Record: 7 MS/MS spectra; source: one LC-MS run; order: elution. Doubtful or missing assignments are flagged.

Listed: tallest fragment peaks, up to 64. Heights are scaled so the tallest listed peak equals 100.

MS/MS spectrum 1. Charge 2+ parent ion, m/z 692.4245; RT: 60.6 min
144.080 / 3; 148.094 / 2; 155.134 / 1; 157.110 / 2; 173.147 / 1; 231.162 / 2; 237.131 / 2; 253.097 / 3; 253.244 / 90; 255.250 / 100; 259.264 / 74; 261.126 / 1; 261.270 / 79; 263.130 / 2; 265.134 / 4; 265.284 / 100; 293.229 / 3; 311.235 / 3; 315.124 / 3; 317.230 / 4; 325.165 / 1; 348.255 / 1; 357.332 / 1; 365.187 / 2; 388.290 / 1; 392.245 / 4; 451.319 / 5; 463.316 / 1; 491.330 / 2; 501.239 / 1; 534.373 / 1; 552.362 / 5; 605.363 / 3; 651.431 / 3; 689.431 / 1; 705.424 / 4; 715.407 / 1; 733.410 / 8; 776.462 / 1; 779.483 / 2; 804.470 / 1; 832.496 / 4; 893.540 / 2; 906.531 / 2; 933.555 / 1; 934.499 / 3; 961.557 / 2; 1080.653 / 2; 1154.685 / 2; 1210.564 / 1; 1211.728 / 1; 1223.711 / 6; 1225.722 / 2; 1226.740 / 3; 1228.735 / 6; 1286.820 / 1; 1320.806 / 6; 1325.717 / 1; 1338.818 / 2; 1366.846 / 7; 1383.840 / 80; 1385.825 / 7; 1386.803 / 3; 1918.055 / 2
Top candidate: (tmtpro)-SVNQVTK(tmtpro)
Probability correct: 90%
Lower-ranked matches: none in contention
Molecular formula: C48[13C]14H108N12[15N]4O18
Error: -2.5 ppm
Cleavages seen: 6 of 6
Annotated peaks:
ion	m/z
y1	451.319
y2	552.362
y3	651.431
y4	779.483
y5	893.540
b1	392.245
b3	605.363
b4	733.410
b5	832.496
b4-18	715.407
a2	463.316
a4	705.424
parent	1383.840

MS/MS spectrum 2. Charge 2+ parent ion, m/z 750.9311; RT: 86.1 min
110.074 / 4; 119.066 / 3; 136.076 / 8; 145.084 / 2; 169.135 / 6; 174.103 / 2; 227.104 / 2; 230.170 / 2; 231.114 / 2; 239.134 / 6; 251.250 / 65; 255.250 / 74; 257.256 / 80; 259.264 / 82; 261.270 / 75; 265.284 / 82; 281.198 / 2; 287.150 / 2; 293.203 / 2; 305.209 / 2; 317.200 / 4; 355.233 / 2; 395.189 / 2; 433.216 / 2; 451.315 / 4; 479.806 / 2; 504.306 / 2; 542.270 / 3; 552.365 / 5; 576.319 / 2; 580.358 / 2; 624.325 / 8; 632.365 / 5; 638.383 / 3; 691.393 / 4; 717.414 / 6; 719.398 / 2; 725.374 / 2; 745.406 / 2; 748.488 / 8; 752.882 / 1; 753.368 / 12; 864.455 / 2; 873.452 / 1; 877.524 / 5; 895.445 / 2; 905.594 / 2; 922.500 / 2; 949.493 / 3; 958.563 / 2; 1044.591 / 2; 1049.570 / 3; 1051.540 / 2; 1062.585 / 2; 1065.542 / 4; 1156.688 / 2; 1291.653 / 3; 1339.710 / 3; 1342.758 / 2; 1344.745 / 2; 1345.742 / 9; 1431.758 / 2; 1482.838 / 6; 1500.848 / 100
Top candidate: (tmtpro)-FGDEPVTK(tmtpro)
Probability correct: 90%
Lower-ranked matches: none in contention
Molecular formula: C56[13C]14H111N11[15N]4O20
Error: -0.3 ppm
Cleavages seen: 5 of 7
Annotated peaks:
ion	m/z
y1	451.315
y2	552.365
y4	748.488
y5	877.524
y7	1049.570
b3	624.325
b4	753.368
b6	949.493
a4	725.374
parent	1500.848

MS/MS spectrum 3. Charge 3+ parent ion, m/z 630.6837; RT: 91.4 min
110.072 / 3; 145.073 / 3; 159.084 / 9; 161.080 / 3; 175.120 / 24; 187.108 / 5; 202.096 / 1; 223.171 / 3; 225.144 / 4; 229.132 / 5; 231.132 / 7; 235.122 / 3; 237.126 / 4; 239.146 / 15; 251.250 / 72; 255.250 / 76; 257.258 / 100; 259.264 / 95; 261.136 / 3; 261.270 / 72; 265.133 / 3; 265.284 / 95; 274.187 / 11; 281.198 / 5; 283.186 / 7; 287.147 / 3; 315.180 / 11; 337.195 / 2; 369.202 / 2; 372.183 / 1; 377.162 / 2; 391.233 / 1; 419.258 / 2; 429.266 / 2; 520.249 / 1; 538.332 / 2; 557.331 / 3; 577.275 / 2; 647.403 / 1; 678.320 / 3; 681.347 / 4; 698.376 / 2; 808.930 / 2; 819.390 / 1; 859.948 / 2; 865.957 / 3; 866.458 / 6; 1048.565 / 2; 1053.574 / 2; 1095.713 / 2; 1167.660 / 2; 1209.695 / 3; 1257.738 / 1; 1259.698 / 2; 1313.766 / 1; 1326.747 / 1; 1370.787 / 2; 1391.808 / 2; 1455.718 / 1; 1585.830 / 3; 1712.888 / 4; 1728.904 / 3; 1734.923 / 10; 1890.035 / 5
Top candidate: (tmtpro)-NFDK(tmtpro)VTGMDVR
Probability correct: 90%
Lower-ranked matches: none in contention
Molecular formula: C70[13C]14H138N18[15N]4O24S
Error: -1.8 ppm
Cleavages seen: 8 of 10
Annotated peaks:
ion	m/z
y1	175.120
y2	274.187
y4	520.249
y5	577.275
y6	678.320
y8	1209.695
b1	419.258
b3	681.347
b4(2+)	557.331
b6	1313.766
b7	1370.787
b9(2+)	808.930
y3-17	372.183
a2	538.332
parent	1890.035

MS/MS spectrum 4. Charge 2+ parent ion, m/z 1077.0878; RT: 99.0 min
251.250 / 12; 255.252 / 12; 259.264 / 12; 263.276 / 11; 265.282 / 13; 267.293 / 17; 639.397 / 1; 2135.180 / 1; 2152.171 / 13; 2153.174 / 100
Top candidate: (tmtpro)-YGQYTIIQENSTK(tmtpro)
Probability correct: 60%
Lower-ranked matches: none in contention
Annotated peaks:
ion	m/z
y3	639.397
parent	2153.174

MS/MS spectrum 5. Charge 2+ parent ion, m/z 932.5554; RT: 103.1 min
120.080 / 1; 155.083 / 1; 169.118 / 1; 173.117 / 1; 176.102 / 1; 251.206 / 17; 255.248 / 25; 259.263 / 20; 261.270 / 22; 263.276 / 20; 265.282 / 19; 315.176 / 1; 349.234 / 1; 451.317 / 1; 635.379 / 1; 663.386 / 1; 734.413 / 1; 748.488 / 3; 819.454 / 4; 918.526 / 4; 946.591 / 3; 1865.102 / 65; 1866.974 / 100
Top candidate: (tmtpro)-DLTGQVPTPTVK(tmtpro)
Probability correct: 90%
Lower-ranked matches: none in contention
Molecular formula: C71[13C]14H144N16[15N]4O25
Error: -0.0 ppm
Cleavages seen: 4 of 11
Annotated peaks:
ion	m/z
y1	451.317
y4	748.488
y6	946.591
b5	819.454
b6	918.526

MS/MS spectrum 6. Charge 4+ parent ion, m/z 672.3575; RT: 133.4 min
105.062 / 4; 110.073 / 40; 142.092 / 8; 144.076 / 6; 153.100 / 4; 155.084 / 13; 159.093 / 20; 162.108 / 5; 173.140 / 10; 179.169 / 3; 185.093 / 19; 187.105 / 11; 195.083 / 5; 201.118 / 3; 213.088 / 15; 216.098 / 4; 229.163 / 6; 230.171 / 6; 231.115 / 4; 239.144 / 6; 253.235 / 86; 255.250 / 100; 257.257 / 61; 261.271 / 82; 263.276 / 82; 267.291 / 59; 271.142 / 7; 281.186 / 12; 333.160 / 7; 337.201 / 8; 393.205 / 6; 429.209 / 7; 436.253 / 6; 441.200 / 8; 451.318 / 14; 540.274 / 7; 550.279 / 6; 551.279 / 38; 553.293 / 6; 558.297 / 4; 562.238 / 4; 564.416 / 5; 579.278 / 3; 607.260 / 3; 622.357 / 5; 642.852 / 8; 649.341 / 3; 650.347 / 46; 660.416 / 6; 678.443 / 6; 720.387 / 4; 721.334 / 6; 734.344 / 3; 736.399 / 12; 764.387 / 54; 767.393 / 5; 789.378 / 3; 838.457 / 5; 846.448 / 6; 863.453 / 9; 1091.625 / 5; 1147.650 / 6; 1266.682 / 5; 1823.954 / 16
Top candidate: (tmtpro)-MDVNVPDVEVHGPEWNLK(tmtpro)
Probability correct: 99%
Lower-ranked matches: none in contention
Molecular formula: C108[13C]14H190N26[15N]4O35S
Error: -2.7 ppm
Cleavages seen: 8 of 17
Annotated peaks:
ion	m/z
y1	451.318
y3	678.443
y8(2+)	642.852
y13	1823.954
b1	436.253
b2	551.279
b3	650.347
b4	764.387
b5	863.453
y8-18	1266.682
a3	622.357
a4	736.399
H immonium	110.073
W immonium	159.093

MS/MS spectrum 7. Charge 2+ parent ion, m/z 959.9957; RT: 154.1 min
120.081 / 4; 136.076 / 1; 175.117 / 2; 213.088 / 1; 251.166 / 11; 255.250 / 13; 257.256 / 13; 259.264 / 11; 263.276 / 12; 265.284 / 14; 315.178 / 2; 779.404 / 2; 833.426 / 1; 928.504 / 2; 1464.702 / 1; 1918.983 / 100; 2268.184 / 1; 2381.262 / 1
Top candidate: (tmtpro)-VEFTFPDFVTEGAR
Probability correct: 60%
Lower-ranked matches: none in contention
Annotated peaks:
ion	m/z
y1	175.117
y7	779.404
b5	928.504
parent	1918.983
F immonium	120.081

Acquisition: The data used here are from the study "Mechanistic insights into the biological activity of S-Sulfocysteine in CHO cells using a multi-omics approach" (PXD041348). This one is from Cricetulus griseus. Experimental condition: run type: fraction series; strain: CHO-K1 GS; material: cells; extract: tryptic peptides, high pH reversed-phase fraction; fraction: fraction 3. For digestion, trypsin was used. For these measurements the instrument was timsTOF Pro.